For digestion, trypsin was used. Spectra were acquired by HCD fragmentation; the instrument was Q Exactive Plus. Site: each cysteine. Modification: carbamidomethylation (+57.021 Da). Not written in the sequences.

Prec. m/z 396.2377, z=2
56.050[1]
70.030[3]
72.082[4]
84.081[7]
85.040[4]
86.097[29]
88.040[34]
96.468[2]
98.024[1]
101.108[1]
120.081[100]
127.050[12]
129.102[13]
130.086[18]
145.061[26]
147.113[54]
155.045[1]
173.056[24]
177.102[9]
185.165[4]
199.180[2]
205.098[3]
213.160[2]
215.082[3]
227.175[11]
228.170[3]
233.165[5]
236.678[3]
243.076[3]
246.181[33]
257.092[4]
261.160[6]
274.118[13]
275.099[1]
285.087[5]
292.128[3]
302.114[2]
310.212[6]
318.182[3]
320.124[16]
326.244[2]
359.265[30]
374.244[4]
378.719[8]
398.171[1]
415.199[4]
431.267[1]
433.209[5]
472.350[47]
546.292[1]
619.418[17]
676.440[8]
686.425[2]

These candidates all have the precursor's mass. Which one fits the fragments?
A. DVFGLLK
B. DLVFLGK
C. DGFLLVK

Candidate C.

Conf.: very strong
Matched peaks: 72.082: immonium V; 84.081: immonium K-NH3; 86.097: immonium L/I; 88.040: a1; 101.108: immonium K; 120.081: immonium F; 129.102: y1-H2O; 130.086: y1-NH3; 145.061: a2; 147.113: y1; 155.045: b2-H2O; 173.056: b2; 177.102: internal-GF-CO; 185.165: internal-LV-CO; 199.180: internal-LL-CO; 205.098: internal-GF; 213.160: internal-LV; 227.175: internal-LL; 228.170: y2-H2O; 233.165: internal-FL-CO; 236.678: y4++; 246.181: y2; 261.160: internal-FL; 292.128: a3; 302.114: b3-H2O; 310.212: y5++; 318.182: internal-GFL; 320.124: b3; 326.244: internal-LLV; 359.265: y3; 374.244: internal-FLL; 415.199: b4-H2O; 431.267: internal-GFLL; 433.209: b4; 472.350: y4; 546.292: b5; 619.418: y5; 676.440: y6